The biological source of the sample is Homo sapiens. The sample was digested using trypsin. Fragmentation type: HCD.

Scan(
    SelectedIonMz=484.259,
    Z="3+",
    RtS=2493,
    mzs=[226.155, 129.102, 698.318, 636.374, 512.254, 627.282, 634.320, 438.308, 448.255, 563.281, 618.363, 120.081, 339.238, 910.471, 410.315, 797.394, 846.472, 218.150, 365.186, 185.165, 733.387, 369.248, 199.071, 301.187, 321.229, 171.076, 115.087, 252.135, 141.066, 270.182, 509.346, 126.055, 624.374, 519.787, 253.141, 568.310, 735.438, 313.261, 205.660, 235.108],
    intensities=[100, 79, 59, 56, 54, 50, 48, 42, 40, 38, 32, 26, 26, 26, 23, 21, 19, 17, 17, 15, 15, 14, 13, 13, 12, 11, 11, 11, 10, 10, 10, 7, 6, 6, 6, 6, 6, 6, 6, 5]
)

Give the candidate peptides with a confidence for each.
ESVPKLVADFM(ox)AK (high, 99%)

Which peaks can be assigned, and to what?
  120.081 imm. F
  129.102 y1-18
  199.071 b2-18
  218.150 y2
  301.187 y3-64
  339.238 int. PKL
  365.186 y3
  438.308 int. VPKL
  448.255 y4-64
  509.346 int. PKLVA
  512.254 y4
  519.787 y9^2
  563.281 y5-64
  568.310 y10^2
  624.374 int. PKLVAD
  627.282 y5
  634.320 y6-64
  636.374 b6-18
  698.318 y6
  733.387 y7-64
  735.438 b7-18
  797.394 y7
  846.472 y8-64
  910.471 y8

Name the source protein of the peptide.
Alcohol dehydrogenase 1C (ADH1C, P00326), residues 327 to 339.

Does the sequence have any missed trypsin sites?
Missed cleavage count: 1; located after K5.